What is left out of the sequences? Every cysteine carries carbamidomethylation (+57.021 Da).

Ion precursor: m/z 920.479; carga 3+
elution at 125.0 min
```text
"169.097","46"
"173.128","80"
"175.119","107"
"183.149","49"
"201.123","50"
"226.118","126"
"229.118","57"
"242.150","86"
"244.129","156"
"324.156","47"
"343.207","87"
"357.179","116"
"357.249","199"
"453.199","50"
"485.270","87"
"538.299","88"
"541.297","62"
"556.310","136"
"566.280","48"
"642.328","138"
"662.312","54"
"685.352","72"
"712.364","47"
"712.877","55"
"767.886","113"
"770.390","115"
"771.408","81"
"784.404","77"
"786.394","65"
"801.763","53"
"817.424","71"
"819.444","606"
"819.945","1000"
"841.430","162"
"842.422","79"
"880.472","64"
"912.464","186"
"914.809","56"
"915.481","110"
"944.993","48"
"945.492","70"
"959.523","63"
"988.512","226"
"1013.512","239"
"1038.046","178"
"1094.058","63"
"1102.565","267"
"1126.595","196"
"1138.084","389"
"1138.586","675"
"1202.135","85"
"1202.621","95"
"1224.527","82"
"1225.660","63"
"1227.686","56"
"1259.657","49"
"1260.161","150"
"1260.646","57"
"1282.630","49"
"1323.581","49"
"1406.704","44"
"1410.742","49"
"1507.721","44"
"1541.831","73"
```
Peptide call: AGIDKAEVSETILGQVLTAAQGQNPAR, carrying a sodium ion in place of a proton (+21.982 Da) at an undetermined site 90%
Protein match: Acetyl-CoA acetyltransferase (phbA, Q5LXA8); Residues: 41-67; Taxon: Ruegeria pomeroyi; Neutral mass: 2758.415 Da
Fragment annotation: 169.097 [internal PA], 175.119 [y1+], 201.123 [internal ID-CO], 229.118 [internal ID], 242.150 [b3+], 244.129 [internal DK], 343.207 [y3+], 357.179 [b4+], 453.199 [internal SE(+21.98)TI], 485.270 [b5+], 538.299 [b6-H2O+], 556.310 [b6+], 642.328 [y6+], 685.352 [b7+], 767.886 [b15++], 770.390 [y7+], 817.424 [b16++], 841.430 [y8+], 912.464 [y9+], 914.809 [parent-NH3+++], 915.481 [b18-H2O++], 944.993 [y18++], 945.492 [y18++ 13C], 988.512 [y19++], 1013.512 [y10+], 1038.046 [y20++], 1094.058 [y21-NH3++], 1102.565 [y21++], 1126.595 [y11+], 1138.084 [y22++], 1138.586 [y22++ 13C], 1202.135 [y23++], 1225.660 [y12+], 1259.657 [y24++], 1406.704 [b14+], 1410.742 [y14+]

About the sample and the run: The study covers Alteromonas macleodii and Ruegeria pomeroyi DSS-3. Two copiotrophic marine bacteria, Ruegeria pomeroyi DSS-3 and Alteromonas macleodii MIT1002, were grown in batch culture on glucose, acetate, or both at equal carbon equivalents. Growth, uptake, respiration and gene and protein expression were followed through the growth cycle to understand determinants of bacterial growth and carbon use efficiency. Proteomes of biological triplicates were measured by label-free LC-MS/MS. Experimental condition: strain: DSS-3; material: cells; medium: acetate. The protein sample was treated with trypsin for digestion. Instrument used: Orbitrap Fusion.